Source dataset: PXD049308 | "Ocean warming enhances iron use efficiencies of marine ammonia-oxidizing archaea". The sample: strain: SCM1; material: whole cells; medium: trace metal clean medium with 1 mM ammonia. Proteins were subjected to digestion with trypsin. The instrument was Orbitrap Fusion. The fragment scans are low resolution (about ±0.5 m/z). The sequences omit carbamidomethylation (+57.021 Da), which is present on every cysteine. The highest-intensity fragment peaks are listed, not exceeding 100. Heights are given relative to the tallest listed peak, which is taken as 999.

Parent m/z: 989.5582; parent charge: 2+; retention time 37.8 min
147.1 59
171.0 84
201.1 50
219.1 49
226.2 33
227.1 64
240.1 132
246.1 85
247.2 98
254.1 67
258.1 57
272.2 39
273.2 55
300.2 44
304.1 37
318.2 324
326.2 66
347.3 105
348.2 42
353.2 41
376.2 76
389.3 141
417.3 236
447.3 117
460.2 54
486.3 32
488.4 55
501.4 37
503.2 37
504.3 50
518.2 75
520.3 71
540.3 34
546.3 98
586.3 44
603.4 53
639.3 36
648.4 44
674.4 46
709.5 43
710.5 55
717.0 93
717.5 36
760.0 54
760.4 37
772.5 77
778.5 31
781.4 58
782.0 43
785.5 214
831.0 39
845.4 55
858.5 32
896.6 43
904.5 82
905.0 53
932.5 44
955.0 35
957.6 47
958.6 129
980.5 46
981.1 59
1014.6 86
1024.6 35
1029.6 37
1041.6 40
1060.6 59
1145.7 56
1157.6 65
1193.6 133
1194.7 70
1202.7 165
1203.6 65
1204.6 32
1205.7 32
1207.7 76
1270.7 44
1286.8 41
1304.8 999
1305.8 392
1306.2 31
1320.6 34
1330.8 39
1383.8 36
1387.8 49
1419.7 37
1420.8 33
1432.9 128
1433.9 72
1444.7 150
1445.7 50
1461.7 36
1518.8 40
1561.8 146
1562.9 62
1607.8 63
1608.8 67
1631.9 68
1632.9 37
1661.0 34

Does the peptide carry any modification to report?
No, none.

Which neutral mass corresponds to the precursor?
In daltons, 1977.102, from (m/z − 1.00728) × 2.

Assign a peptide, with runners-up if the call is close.
AVFVEKPFFQPEVITVK (almost certain)

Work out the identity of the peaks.
147.1 [y1], 171.0 [b2], 246.1 [y2], 300.2 [b3-H2O], 318.2 [b3], 347.3 [y3], 389.3 [a4], 417.3 [b4], 460.2 [y4], 518.2 [a5], 546.3 [b5], 674.4 [b6], 717.0 [y12^2], 781.4 [y13^2], 785.5 [y7], 831.0 [y14^2], 896.6 [y8-NH3], 904.5 [y15^2], 980.5 [precursor-H2O^2], 1060.6 [y9], 1193.6 [b10], 1194.7 [b10 iso1], 1207.7 [y10], 1304.8 [y11], 1305.8 [y11 iso1], 1419.7 [b12], 1420.8 [b12 iso1], 1432.9 [y12], 1433.9 [y12 iso1], 1518.8 [b13], 1561.8 [y13], 1562.9 [y13 iso1], 1631.9 [b14], 1632.9 [b14 iso1], 1661.0 [y14]